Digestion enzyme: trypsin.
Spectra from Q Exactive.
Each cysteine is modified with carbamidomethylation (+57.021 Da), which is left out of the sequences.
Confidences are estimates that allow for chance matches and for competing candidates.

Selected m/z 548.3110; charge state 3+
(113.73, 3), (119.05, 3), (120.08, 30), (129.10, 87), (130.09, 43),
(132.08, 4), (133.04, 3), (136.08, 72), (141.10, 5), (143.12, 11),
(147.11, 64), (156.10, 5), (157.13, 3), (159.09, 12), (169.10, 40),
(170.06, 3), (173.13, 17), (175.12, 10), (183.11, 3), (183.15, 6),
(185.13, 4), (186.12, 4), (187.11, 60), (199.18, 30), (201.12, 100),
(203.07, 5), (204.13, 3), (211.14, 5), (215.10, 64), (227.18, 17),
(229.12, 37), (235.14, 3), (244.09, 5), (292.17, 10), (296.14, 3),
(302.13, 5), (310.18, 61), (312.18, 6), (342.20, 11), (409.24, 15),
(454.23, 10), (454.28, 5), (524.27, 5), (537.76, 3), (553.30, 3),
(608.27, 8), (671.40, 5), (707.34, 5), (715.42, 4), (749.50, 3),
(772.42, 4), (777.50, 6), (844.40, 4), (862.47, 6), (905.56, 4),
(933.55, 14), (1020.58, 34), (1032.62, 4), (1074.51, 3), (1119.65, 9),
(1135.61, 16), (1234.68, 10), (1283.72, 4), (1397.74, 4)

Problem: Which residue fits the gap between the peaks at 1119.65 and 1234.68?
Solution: Gap 115.03: aspartate (D), residue mass 115.03.

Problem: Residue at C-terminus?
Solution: It is lysine (K).

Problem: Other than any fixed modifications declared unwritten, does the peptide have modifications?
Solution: No modification to report.

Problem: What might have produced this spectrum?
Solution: {"VDSPLRLPLQDVYK": 0.99}

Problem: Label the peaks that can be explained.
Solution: 147.11: y1 +K | 310.18: y2 +Y | 409.24: y3 +V | 524.27: y4 +D | 862.47: y7 +PLQ | 671.40: y11++ | 772.42: y13++ +DS | 215.10: b2 +VD | 302.13: b3 +S | 1119.65: b10 | 1234.68: b11 +D | 129.10: y1-H2O | 130.09: y1-NH3 | 292.17: y2-H2O | 187.11: a2 | 183.15: PL-CO internal | 203.07: DS internal | 211.14: PL internal | 244.09: QD internal | 454.23: PLQD internal | 454.28: SPLR internal | 553.30: PLQDV internal | 136.08: Imm-Y

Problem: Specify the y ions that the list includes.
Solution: y1, y2, y3, y4, y7, y11 and y13.

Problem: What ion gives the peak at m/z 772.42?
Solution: Identity of m/z 772.42: y13++ - the last 13 residues (DSPLRLPLQDVYK), charge 2+.